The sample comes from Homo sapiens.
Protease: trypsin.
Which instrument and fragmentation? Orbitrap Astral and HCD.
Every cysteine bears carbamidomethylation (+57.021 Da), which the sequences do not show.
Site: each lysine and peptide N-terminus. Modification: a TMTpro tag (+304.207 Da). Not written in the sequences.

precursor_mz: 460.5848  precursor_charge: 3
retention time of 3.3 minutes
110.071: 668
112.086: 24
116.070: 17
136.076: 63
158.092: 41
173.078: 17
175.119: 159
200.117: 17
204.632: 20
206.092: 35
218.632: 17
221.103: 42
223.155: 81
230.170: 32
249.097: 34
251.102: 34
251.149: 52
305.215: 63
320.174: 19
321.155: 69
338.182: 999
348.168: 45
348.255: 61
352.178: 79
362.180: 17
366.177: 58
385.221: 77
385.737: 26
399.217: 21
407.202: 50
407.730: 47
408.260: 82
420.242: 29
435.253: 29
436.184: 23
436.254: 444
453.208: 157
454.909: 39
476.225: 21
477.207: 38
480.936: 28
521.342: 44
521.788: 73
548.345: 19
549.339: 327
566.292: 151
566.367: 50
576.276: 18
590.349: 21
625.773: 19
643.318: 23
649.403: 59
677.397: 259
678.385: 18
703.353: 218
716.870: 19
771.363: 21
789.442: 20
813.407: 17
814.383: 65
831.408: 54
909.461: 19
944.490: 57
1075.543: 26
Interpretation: MLQHIDYR - almost certain, 99%
PTMs: only the fixed ones
Share of listed intensity explained: 83%
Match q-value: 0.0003
Fragment assignments: 110.07 (imm. H); 112.09 (imm. R-NH3); 136.08 (imm. Y); 158.09 (y1-NH3); 175.12 (y1); 223.16 (int HI-CO); 251.15 (int HI); 305.22 (cleaved tag); 320.17 (y2-H2O); 321.16 (y2-NH3); 338.18 (y2); 352.18 (y5 2+); 366.18 (int HID); 399.22 (b4-NH3 2+); 407.20 (y6-H2O 2+); 407.73 (b4 2+); 408.26 (a1); 436.18 (y3-NH3); 436.25 (b1); 453.21 (y3); 454.91 (prec-NH3 3+); 521.34 (a2); 521.79 (b6 2+); 549.34 (b2); 566.29 (y4); 649.40 (a3); 677.40 (b3); 703.35 (y5); 813.41 (y6-H2O); 814.38 (y6-NH3); 831.41 (y6); 944.49 (y7)